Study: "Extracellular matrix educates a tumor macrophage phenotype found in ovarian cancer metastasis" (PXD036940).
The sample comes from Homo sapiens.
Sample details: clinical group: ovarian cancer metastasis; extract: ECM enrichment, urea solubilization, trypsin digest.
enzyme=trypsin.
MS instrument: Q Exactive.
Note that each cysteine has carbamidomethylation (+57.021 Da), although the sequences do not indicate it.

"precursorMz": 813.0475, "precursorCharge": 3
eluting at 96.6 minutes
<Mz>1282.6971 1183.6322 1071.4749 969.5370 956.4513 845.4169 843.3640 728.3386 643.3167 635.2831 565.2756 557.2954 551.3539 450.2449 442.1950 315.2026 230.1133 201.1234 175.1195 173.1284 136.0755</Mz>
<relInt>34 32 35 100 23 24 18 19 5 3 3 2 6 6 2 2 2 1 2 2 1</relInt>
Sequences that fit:
  EHPSPSPLLSSSFDLDYDFQR (90%)
PTMs: none; Elemental formula: C109H157N27O37; Precursor error: -1.1 ppm; Explained intensity: 43%; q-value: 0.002; Source protein: Heterogeneous nuclear ribonucleoproteins C1/C2 (HNRNPC, P07910); Position in protein: 110-130; Cleavage: one end was not made by the enzyme; Stretches of unproven order: E1-S6, P7-L8, L9-F13, F19-Q20
Explained peaks: 175.1195 (y(1)); 450.2449 (y(3)); 565.2756 (y(4)); 728.3386 (y(5)); 843.3640 (y(6)); 956.4513 (y(7)); 1071.4749 (y(8)); 635.2831 (b(6)); 845.4169 (b(8)); 173.1284 (internal LS-CO); 201.1234 (internal LS); 136.0755 (imm Y)